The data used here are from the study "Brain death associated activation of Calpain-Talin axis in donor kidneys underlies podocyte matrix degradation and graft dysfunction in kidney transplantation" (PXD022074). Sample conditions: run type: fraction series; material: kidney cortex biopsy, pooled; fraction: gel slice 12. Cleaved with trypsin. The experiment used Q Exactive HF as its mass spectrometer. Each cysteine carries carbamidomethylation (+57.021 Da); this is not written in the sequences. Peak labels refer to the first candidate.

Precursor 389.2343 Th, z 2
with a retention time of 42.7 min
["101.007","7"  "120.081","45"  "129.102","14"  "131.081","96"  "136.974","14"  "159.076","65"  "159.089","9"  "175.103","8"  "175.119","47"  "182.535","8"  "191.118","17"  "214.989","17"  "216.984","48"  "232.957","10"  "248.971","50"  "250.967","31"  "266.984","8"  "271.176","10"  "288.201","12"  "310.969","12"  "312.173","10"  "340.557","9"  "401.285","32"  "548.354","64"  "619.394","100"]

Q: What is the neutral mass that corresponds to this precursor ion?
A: Taking the proton mass 1.00728 off the m/z and then multiplying by 2 gives 776.454 Da.

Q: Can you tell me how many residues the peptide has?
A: 7 residues long.

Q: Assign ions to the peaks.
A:
m/z 175.12: y1
m/z 288.20: y2
m/z 401.29: y3
m/z 548.35: y4
m/z 619.39: y5
m/z 159.08: b2
m/z 271.18: y2-NH3
m/z 131.08: a2
m/z 120.08: immonium F

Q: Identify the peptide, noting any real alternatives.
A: SAAFLLR
Assignment confidence: near certain, 99%
Close rivals: none found

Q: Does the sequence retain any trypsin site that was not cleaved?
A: None were missed.

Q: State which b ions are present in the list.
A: b2.